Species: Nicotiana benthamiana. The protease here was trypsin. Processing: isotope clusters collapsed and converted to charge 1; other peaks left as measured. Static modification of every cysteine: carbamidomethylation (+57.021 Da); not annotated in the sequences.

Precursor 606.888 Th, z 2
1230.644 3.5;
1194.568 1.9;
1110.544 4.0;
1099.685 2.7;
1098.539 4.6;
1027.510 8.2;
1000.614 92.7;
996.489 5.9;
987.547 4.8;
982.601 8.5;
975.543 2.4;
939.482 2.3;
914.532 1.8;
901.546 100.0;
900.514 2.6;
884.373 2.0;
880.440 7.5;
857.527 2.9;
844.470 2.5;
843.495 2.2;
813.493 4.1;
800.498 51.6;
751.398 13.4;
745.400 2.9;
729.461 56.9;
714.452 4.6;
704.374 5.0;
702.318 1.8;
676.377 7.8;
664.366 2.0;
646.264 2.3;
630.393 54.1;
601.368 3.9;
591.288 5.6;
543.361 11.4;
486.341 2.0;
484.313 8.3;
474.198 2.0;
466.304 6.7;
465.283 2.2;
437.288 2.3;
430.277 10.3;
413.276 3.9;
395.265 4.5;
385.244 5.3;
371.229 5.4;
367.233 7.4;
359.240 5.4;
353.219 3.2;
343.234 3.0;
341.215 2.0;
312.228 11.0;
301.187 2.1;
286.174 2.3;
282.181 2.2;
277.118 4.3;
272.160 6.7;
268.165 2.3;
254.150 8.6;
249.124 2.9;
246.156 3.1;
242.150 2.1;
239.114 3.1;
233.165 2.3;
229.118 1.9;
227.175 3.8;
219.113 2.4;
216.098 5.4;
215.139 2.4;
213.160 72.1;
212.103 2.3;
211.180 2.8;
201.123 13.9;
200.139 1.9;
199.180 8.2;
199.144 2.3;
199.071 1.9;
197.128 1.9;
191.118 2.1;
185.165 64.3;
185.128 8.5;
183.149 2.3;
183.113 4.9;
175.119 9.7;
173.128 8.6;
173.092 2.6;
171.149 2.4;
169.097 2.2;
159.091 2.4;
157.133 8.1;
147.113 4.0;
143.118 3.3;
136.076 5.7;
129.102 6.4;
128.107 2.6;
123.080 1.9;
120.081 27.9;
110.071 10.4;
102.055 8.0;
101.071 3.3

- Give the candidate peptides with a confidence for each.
  LVVTAVSLAIAR, probability 0.99

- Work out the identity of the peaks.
  157.133 LA-CO internal | 171.149 VV-CO internal | 173.092 TA internal | 173.128 VT-CO internal | 175.119 y1 | 183.113 VT-H2O internal | 185.128 LA internal | 185.165 a2 | 199.144 VV internal | 201.123 VT internal | 213.160 b2 | 246.156 y2 | 254.150 VTA-H2O internal | 272.160 VTA internal | 312.228 b3 | 359.240 y3 | 371.229 VVTA internal | 385.244 SLAI internal | 395.265 b4-H2O | 413.276 b4 | 430.277 y4 | 466.304 b5-H2O | 484.313 b5 | 543.361 y5 | 630.393 y6 | 729.461 y7 | 800.498 y8 | 901.546 y9 | 982.601 y10-H2O | 1000.614 y10 | 1099.685 y11